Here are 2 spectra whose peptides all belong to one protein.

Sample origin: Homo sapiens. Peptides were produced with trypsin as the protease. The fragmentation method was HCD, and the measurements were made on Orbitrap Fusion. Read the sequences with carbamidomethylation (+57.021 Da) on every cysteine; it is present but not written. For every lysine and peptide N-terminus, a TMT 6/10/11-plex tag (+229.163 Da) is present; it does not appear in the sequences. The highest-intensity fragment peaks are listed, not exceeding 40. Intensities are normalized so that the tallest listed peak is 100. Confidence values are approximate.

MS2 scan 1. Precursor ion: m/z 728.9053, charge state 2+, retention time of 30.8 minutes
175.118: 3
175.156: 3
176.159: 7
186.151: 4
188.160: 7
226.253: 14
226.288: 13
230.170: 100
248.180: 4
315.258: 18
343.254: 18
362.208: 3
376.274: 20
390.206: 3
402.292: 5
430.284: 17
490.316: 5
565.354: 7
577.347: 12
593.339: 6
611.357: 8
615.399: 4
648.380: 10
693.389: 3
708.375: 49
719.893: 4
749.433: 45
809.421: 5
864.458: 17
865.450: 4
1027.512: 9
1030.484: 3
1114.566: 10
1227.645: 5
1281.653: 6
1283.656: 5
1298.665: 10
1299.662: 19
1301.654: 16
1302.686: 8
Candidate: LSYN[+0.9840]TASNK
Confidence: confident
Fragment matches: 230.170 = cleaved tag; 315.258 = a1; 343.254 = b1; 376.274 = y1; 402.292 = a2; 430.284 = b2; 490.316 = y2; 565.354 = a3; 577.347 = y3; 593.339 = b3; 648.380 = y4; 708.375 = b4; 719.893 = precursor-18(2+); 749.433 = y5; 809.421 = b5; 864.458 = y6; 1027.512 = y7; 1114.566 = y8

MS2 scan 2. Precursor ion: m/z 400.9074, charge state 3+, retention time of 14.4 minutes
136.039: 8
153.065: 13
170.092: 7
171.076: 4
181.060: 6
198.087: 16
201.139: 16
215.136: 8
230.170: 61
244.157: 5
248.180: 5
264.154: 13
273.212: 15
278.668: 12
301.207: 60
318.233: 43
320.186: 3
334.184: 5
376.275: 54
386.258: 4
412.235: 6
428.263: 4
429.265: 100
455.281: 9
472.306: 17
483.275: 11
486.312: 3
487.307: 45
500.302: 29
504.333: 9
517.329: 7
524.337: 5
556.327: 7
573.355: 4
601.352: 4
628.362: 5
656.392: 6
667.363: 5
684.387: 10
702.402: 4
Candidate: AQAQS[-18.0106]QK
Confidence: fairly confident
Fragment matches: 170.092 = int(QS[-18.0106]-28); 198.087 = int(QS[-18.0106]); 230.170 = cleaved tag; 244.157 = y2-17(2+); 273.212 = a1; 278.668 = y3-17(2+); 301.207 = b1; 376.275 = y1; 412.235 = b2-17; 429.265 = b2; 472.306 = a3; 483.275 = b3-17; 487.307 = y2-17; 500.302 = b3; 504.333 = y2; 556.327 = y3-17; 573.355 = y3; 628.362 = b4; 684.387 = y4-17

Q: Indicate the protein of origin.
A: Large ribosomal subunit protein eL34 (RPL34, P49207).

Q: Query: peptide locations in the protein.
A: LSYNTASNK (11-19), AQAQSQK (109-115).

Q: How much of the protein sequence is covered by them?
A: The peptides cover 16 of the 117 residues, i.e. 14%.